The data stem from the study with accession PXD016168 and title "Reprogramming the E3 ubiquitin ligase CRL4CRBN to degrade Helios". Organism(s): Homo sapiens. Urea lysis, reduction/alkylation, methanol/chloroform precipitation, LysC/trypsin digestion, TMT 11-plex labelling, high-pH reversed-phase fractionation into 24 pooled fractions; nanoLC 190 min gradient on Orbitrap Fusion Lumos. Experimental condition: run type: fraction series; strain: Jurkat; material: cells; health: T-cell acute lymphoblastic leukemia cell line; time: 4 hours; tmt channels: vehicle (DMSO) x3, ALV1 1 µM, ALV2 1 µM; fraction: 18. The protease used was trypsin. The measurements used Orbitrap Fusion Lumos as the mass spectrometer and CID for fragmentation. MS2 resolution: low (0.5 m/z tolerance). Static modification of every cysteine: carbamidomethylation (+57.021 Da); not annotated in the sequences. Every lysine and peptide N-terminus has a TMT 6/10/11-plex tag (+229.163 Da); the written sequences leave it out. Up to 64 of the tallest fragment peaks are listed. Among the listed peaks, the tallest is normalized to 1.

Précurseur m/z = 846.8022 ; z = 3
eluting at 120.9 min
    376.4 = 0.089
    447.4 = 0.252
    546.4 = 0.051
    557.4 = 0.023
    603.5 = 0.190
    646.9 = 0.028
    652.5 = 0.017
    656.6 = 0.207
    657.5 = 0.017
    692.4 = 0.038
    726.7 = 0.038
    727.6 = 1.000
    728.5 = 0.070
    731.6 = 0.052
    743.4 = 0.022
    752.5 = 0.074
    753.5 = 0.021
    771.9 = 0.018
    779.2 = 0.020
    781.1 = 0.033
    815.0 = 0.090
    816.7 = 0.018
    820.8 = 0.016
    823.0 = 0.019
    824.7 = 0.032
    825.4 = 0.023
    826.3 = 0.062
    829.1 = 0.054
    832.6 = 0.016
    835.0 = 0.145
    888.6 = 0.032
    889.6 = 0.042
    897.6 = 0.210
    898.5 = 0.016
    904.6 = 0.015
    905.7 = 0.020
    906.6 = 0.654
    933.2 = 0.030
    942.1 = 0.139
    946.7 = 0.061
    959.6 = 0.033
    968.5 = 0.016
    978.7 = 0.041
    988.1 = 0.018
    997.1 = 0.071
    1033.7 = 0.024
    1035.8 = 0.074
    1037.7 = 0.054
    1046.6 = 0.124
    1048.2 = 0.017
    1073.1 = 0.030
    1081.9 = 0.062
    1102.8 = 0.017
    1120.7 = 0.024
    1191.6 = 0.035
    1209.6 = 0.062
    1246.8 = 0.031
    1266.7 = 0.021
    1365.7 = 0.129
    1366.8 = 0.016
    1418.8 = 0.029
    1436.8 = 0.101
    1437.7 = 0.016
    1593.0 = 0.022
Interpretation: LTLVAPPGGPNGDSSGGTQGVAK
Certainty: confident
Calculated mass: 2537.3855 Da | Cleavages seen: 17 of 22 | Taxon: Homo sapiens | Residues whose order the peaks leave open: L1-L3, P7-G8, P10-N11, G12-D13
Matched peaks:
376.4,y1
447.4,y2
546.4,y3
557.4,b3
603.5,y4
646.9,y12²⁺
656.6,b4
657.5,b4 iso1
727.6,b5
728.5,b5 iso1
731.6,y5
752.5,y14²⁺
781.1,y15²⁺
824.7,b6
832.6,y6
889.6,y7
897.6,y18-H2O²⁺
906.6,y18²⁺
933.2,y19-H2O²⁺
942.1,y19²⁺
946.7,y8
959.6,b19-H2O²⁺
978.7,b8
997.1,b20²⁺
1033.7,y9
1035.8,b9
1037.7,b21-H2O²⁺
1046.6,b21²⁺
1073.1,b22-H2O²⁺
1120.7,y10
1246.8,b11
1418.8,b13
1593.0,b15